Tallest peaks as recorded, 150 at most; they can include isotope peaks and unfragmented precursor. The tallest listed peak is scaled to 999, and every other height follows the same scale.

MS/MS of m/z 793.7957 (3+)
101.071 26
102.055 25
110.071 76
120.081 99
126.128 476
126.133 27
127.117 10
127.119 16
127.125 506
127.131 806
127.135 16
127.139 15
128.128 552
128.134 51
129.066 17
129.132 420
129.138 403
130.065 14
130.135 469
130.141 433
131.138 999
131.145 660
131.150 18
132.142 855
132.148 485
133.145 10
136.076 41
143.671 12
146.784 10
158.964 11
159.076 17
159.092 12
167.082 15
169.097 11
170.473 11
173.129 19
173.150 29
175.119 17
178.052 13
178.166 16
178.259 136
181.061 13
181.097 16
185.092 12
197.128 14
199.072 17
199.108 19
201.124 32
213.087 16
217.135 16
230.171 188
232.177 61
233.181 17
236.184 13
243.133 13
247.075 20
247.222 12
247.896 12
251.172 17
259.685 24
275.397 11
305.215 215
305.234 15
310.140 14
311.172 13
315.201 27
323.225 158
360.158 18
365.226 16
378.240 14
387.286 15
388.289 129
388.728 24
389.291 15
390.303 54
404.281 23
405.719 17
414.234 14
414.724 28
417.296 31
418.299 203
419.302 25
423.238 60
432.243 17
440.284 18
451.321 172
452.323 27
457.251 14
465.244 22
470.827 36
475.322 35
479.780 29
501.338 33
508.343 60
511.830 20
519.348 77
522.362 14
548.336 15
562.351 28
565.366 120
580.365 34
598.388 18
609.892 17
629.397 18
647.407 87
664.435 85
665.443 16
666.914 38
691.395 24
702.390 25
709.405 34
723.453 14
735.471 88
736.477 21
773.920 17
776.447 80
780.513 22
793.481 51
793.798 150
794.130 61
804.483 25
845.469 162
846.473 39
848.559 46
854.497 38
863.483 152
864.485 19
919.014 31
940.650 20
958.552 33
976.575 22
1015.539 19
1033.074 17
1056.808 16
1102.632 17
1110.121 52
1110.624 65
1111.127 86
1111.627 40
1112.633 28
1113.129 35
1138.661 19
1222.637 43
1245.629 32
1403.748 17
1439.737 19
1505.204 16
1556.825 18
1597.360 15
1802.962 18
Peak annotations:
y1 451.321
y2 508.343
y3 940.650
y3 2+ 470.827
y7 1403.748
y7 2+ 702.390
b1 418.299
b2 565.366
b3 664.435
b4 735.471
b5 848.559
b10 1439.737
a1 390.303
precursor 3+ 793.798
immonium Q 101.071
immonium F 120.081
tag ion 305.215
tag reporter 126.128
tag reporter 126.133
tag reporter 127.119
tag reporter 127.125
tag reporter 127.131
tag reporter 127.135
tag reporter 127.139
tag reporter 128.128
tag reporter 128.134
tag reporter 129.132
tag reporter 129.138
tag reporter 130.135
tag reporter 130.141
tag reporter 131.138
tag reporter 131.145
tag reporter 131.150
tag reporter 132.142
tag reporter 132.148
tag reporter 133.145
b1 13C 419.302
y1 13C 452.323
b3 13C 665.443
b4 13C 736.477
precursor 3+ 13C 794.130
Sequence: [TMTpro]-LFVALQGC[Carbamidomethyl]MDK[TMTpro]GK[TMTpro] [secure, 99%]
Formula: C88[13C]21H182N20[15N]6O27S2 | Monoisotopic mass: 2378.3636 Da | Error: +0.7 ppm | Intensity explained: 71% | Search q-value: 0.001 | Protein match: Very long-chain specific acyl-CoA dehydrogenase, mitochondrial (Acadvl, P50544) | Precursor neutral mass: 2378.365 Da | Residues the ladder does not order: G7-D10

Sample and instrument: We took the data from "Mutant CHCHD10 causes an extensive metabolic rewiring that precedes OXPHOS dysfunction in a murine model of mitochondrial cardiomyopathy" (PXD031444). Source species: Mus musculus. The sample: material: heart. Enzymatic digestion was performed using trypsin. Instrument: Orbitrap Fusion Lumos (fragmentation by HCD).